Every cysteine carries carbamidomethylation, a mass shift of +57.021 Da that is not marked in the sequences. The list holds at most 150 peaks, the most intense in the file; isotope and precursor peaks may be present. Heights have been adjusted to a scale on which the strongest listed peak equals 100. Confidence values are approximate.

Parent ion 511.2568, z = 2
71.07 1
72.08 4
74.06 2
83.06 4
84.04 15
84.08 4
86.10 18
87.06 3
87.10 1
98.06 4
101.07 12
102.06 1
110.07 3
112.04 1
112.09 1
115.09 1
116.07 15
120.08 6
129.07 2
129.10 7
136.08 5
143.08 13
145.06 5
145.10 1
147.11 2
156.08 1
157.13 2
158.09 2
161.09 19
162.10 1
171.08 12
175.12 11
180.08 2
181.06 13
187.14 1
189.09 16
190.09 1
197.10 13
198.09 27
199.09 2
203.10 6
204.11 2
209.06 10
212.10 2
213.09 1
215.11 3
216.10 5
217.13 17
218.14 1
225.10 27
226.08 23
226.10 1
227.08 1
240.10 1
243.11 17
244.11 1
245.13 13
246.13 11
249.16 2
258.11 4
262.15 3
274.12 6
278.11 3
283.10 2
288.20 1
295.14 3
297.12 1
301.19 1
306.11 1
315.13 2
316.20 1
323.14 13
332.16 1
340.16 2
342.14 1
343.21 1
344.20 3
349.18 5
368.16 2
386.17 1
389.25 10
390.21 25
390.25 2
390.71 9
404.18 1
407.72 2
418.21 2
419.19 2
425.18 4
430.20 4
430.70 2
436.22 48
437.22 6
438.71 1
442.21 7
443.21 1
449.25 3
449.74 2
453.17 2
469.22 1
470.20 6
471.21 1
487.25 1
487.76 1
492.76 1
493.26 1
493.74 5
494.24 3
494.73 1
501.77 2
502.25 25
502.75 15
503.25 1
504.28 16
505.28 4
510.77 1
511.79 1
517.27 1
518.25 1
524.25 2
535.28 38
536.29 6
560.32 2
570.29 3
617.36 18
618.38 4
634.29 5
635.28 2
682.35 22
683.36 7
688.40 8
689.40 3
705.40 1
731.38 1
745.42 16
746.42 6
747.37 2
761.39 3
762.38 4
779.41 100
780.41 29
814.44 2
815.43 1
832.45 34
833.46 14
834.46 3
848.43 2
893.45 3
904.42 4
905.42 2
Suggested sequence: QNPFVSSSR
Estimated probability: 0.99
Runners-up: none found
Calculated monoisotopic mass: 1020.4989 Da | Bond coverage: 8 of 8 | Measured neutral mass: 1020.499 Da | Residues whose order the peaks leave open: none
Assignments:
  72.08 imm(V)
  84.04 imm(Q-NH3)
  87.06 imm(N)
  101.07 a1+
  112.09 imm(R-NH3)
  120.08 imm(F)
  158.09 y1-NH3+
  175.12 y1+
  212.10 int(NP)
  215.11 a2+
  217.13 int(PF-CO)
  218.14 int(PF-CO) isotope
  225.10 b2-H2O+
  226.08 b2-NH3+
  226.10 b2-H2O+ isotope
  227.08 b2-NH3+ isotope
  243.11 b2+
  244.11 b2+ isotope
  245.13 int(PF)
  262.15 y2+
  323.14 b3-NH3+
  332.16 y3-NH3+
  340.16 b3+
  344.20 int(PFV)
  349.18 y3+
  390.21 y7++
  390.71 y7++ isotope
  418.21 y4-H2O+
  419.19 y4-NH3+
  436.22 y4+
  437.22 y4+ isotope
  438.71 y8-NH3++
  469.22 b4-H2O+
  470.20 b4-NH3+
  471.21 b4-NH3+ isotope
  502.25 parent-H2O++
  502.75 parent-H2O++ isotope
  517.27 y5-H2O+
  518.25 y5-NH3+
  535.28 y5+
  536.29 y5+ isotope
  682.35 y6+
  683.36 y6+ isotope
  761.39 y7-H2O+
  762.38 y7-NH3+
  779.41 y7+
  780.41 y7+ isotope
  893.45 y8+

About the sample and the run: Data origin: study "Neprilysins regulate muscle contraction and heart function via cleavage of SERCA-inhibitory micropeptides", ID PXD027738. Taxon: Drosophila melanogaster. The study asks how the Drosophila endopeptidase Neprilysin 4 (Nep4) regulates SERCA-inhibitory Sarcolamban micropeptides, and through them muscle contraction and heart function. In this dataset, anti-GFP pull-downs from third instar larvae expressing GFP-tagged Nep4 in muscle were run to find interaction partners. Label-free quantification was planned against GFP-only control genotypes. Conditions of this sample: material: third instar larvae; genotype: mef2-Gal4 > UAS-Nep4A::roGFP (muscle overexpression of GFP-tagged Nep4); treatment: bait: Nep4A::roGFP; extract: anti-GFP pull-down, on-bead tryptic digest. The proteins had been digested by trypsin. Measurements were performed with Q Exactive as the instrument.